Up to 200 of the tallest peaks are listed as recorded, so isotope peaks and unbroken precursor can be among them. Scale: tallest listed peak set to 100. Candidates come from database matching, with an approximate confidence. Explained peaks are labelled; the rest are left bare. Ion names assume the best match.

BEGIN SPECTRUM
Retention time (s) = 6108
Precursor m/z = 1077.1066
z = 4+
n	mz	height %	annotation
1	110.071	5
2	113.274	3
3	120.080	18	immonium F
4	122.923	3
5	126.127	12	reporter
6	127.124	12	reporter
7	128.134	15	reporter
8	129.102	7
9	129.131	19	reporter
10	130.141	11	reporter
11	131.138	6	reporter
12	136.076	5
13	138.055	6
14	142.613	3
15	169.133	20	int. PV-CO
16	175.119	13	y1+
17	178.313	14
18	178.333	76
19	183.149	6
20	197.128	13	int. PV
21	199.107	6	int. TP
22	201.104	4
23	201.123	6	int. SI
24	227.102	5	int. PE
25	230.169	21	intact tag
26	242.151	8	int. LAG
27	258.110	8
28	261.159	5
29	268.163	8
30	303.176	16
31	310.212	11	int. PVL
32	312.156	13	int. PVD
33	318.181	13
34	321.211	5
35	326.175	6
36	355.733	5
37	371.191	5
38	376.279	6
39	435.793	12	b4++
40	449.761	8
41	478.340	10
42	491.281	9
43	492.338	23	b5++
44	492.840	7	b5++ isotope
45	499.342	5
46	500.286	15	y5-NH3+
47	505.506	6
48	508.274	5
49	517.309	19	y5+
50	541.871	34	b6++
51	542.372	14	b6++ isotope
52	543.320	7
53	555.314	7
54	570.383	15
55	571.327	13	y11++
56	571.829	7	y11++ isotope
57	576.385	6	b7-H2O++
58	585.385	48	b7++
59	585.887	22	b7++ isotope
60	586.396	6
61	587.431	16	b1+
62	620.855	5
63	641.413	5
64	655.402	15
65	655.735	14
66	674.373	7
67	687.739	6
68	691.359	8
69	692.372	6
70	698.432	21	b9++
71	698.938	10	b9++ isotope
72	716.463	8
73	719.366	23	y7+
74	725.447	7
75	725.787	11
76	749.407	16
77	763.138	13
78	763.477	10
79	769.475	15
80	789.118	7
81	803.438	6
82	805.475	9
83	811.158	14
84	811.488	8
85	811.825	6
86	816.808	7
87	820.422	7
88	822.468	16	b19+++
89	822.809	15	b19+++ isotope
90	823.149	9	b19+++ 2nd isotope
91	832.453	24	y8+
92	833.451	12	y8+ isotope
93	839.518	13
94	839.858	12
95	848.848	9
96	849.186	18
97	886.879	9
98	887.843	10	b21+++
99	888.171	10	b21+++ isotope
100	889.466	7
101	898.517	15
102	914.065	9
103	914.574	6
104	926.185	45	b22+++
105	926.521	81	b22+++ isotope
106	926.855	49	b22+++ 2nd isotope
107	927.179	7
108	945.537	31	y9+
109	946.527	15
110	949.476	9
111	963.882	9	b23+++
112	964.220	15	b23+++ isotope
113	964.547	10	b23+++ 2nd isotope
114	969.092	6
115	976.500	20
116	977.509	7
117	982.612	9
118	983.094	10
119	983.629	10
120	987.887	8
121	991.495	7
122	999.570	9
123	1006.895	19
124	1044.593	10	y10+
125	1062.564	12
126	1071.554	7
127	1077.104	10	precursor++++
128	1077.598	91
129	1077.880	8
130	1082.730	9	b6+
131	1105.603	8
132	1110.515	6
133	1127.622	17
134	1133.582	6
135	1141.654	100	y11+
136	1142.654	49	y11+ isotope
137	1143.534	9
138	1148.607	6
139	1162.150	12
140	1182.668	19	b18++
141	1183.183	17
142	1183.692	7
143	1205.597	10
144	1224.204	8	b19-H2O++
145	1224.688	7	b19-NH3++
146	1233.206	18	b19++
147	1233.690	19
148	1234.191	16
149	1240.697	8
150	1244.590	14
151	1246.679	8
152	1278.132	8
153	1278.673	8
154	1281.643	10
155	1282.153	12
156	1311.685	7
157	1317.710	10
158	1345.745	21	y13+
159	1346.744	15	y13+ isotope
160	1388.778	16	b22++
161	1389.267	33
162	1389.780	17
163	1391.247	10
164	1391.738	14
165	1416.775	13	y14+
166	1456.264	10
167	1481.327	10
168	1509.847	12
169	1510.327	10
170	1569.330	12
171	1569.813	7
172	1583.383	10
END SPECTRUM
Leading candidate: [+229.1629]-K[+229.1629]PVSIVSPEPGTTRDVLETPVDLAGFPVLLSDTAGLR
Certainty: very strong, 99%
Elemental formula: C188[13C]8H324N46[15N]2O59
Error: -1.5 ppm
Share of listed intensity explained: 48%
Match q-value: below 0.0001
Measured neutral mass: 4304.397 Da

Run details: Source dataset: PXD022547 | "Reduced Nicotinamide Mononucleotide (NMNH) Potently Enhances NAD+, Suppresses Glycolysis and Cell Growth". Species: Homo sapiens. Conditions of this sample: material: cultured cells. The protein sample was treated with trypsin for digestion. These are HCD spectra acquired on Orbitrap Fusion Lumos.